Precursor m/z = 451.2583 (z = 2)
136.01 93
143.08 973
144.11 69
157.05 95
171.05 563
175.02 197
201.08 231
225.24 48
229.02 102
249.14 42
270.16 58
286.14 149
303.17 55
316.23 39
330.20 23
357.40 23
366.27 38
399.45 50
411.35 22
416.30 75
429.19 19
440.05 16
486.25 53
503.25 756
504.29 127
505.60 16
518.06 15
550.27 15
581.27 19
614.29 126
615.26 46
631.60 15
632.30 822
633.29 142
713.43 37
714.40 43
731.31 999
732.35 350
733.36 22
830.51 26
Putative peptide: GIIDSQIR
Conf.: 98%
Backbone bonds with an ion: 5 of 7; Protein: Nesprin-1 (Syne1, Q6ZWR6); Residues: 7559-7566; Precursor neutral mass: 900.502 Da; Order not fixed by the main ion series: G1-I2, I3-D4
Explained peaks: {"a2": 143.08, "y1-H2O": 157.05, "b2": 171.05, "y1": 175.02, "y2-H2O": 270.16, "y6++": 366.27, "y3": 416.30, "y4": 503.25, "y4 M+1": 504.29, "b6": 614.29, "b6 M+1": 615.26, "y6-H2O": 713.43, "y6-NH3": 714.40, "y6": 731.31, "y6 M+1": 732.35}

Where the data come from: Biological source: Mus musculus. Conditions of this sample: strain: Swiss; material: brain synaptic membrane fraction; time: postnatal day 15. Enzymatic digestion was performed using trypsin. Recorded with HCD fragmentation (instrument: Orbitrap Fusion). Fragment tolerance: 0.5 m/z.